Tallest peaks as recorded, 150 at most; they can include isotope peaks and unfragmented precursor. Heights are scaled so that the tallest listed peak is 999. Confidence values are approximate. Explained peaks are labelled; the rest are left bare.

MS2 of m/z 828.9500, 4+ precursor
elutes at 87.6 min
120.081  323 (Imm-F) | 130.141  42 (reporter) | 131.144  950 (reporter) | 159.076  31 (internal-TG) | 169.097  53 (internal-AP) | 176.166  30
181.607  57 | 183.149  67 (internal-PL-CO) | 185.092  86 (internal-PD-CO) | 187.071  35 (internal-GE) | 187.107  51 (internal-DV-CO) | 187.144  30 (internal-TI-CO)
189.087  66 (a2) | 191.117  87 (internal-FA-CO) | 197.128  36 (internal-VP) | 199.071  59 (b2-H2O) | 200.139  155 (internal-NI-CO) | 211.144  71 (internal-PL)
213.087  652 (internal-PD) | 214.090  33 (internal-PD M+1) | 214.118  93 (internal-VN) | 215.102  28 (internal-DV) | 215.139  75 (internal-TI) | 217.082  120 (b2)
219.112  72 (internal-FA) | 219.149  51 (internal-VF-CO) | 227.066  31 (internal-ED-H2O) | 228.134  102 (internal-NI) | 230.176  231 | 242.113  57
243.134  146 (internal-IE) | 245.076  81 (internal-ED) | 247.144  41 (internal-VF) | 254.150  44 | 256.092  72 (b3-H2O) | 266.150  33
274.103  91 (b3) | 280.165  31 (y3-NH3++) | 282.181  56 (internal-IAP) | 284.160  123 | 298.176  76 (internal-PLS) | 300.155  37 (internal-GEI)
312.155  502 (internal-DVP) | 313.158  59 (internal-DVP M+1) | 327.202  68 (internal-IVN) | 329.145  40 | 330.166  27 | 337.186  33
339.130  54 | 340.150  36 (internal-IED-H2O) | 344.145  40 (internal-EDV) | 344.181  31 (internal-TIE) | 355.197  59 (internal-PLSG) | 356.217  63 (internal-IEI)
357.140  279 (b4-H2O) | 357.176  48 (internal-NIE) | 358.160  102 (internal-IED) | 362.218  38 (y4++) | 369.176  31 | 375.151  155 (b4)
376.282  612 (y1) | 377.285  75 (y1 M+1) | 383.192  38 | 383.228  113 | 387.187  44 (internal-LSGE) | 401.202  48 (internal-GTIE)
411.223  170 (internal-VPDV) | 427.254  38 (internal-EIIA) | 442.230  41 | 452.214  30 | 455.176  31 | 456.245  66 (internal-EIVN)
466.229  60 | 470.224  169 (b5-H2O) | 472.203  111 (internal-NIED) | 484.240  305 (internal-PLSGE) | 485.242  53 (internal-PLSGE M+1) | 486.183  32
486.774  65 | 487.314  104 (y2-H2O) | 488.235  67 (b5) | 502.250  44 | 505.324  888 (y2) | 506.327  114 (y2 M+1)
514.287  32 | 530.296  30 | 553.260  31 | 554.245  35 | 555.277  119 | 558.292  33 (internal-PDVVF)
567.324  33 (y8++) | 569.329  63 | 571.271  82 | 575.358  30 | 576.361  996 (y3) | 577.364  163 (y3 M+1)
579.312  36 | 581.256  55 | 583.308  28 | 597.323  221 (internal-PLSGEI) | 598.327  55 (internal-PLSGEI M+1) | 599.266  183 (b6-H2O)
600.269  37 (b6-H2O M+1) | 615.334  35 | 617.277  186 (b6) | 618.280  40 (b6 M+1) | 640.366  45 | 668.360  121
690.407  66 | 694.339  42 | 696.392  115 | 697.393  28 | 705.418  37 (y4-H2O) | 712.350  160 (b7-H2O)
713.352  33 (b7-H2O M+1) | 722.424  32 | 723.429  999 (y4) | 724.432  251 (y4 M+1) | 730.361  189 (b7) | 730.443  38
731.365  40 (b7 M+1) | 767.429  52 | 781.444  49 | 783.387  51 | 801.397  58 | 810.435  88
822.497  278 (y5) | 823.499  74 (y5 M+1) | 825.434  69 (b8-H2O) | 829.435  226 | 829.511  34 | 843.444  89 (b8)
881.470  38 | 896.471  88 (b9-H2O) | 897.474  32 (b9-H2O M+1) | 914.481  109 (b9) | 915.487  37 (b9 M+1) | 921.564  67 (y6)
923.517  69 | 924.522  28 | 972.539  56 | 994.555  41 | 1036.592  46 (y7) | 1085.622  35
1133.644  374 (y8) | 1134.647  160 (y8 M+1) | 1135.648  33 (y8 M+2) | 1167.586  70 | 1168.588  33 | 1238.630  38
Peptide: DTGTIEIIAPLSGEIVNIEDVPDVVFAEK(+229.16)
Est. probability: 0.99
Elemental formula: C146[13C]4H243N32[15N]O50
Calculated mass: 3311.7591 Da
Mass error: +3.6 ppm
Intensity explained: 81%
Bond coverage: 16 of 28
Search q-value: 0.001
Protein match: PTS system glucose-specific EIIA component (crr, P69783)
Organism: Escherichia coli
Precursor neutral mass: 3311.771 Da
Order not shown by the fragments: D1-T2, P10-V21

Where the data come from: organism=Escherichia coli. The study tests how a high-abundance recombinant protein (BSA) interferes with quantification of E. coli host cell proteins in TMT-multiplexed carrier-proteome experiments. It compares MS2 and MS3 (SPS with real-time search) acquisition methods and introduces an interference detection channel to flag co-isolation and co-fragmentation. Conditions of this sample: strain: DH5-alpha; material: cell lysate digest; medium: LB broth. Enzyme used for proteolysis: trypsin. The mass spectrometer used was Orbitrap Fusion, with HCD as the fragmentation method.